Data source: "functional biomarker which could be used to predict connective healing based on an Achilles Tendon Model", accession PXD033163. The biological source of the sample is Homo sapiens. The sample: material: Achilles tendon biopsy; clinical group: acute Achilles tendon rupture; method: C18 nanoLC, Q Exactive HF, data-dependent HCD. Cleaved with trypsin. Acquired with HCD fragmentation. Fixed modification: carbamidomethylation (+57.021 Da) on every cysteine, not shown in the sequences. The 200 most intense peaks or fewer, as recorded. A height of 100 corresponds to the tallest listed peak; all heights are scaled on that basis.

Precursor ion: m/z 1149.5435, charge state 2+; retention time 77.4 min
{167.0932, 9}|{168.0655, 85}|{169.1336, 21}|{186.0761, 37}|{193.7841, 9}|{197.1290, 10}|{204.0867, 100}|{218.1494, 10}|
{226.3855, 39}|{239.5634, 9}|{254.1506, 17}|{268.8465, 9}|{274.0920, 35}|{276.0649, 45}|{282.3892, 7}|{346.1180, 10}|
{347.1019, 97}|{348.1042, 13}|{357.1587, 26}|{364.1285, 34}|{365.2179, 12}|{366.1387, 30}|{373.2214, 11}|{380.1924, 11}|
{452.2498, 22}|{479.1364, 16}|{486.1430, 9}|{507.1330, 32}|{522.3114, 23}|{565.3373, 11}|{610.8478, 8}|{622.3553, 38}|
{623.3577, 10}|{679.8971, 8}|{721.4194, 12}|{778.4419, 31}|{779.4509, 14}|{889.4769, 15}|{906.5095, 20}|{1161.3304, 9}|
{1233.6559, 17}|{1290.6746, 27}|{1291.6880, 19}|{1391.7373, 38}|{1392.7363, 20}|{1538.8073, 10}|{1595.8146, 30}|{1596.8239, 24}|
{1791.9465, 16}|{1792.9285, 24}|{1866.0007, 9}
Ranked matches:
  CDACPVGFTGPMVQGVGISFAK, 99%
Calculated mass: 2297.0643 Da
Share of listed intensity explained: 56%
Backbone bonds with an ion: 16 of 21
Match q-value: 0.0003
Source protein: Thrombospondin-4 (THBS4, P35443)
Organism: Homo sapiens
Measured neutral mass: 2297.072 Da
Matched peaks: PV-CO internal at 169.13, PV internal at 197.13, y2 at 218.15, PVG internal at 254.15, b2 at 276.06, b3 at 347.10, b3 M+1 at 348.10, CPV internal at 357.16, y3 at 365.22, y4 at 452.25, a4 at 479.14, b4 at 507.13, y5 at 565.34, y6 at 622.36, y6 M+1 at 623.36, y7 at 721.42, y8 at 778.44, y8 M+1 at 779.45, y9-NH3 at 889.48, y9 at 906.51, y12 at 1233.66, y13 at 1290.67, y13 M+1 at 1291.69, y14 at 1391.74, y14 M+1 at 1392.74, y15 at 1538.81, y16 at 1595.81, y16 M+1 at 1596.82, y18 at 1791.95